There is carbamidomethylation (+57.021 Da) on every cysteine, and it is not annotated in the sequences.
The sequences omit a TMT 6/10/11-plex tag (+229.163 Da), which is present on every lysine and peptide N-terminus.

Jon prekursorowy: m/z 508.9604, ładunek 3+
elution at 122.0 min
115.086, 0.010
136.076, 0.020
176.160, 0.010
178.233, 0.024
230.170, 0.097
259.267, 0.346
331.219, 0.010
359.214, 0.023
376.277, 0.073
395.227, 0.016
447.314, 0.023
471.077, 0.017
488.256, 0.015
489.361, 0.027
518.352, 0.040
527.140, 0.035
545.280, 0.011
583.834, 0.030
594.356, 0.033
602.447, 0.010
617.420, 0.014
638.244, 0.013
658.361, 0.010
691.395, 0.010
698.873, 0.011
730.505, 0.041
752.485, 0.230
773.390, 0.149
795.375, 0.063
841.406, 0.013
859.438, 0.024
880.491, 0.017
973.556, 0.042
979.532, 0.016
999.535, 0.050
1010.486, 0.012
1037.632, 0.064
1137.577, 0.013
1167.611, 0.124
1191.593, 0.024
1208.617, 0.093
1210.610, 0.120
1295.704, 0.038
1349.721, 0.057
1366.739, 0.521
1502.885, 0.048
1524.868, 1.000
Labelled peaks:
376.277 → y(1)
447.314 → y(2)
518.352 → y(3)
617.420 → y(4)
730.505 → y(5)
583.834 → y(9)++
359.214 → b(1)
488.256 → b(2)
545.280 → b(3)
658.361 → b(4)
795.375 → b(5)
331.219 → a(1)
1524.868 → precursor
230.170 → tag ion
Suggested sequence: EEGLDIVAAK + a sodium ion in place of a proton (+21.982 Da) (site open)
Confidence: 0.40
Measured neutral mass: 1523.859 Da

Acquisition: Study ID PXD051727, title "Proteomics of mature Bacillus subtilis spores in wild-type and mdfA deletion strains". Sample species: Bacillus subtilis PY79. Experimental condition: strain: PY79; material: mature spores; extract: high pH reversed-phase peptide fraction; fraction: 2. Enzymatic digestion was performed using trypsin. The mass spectrometer used for acquisition was Orbitrap Fusion.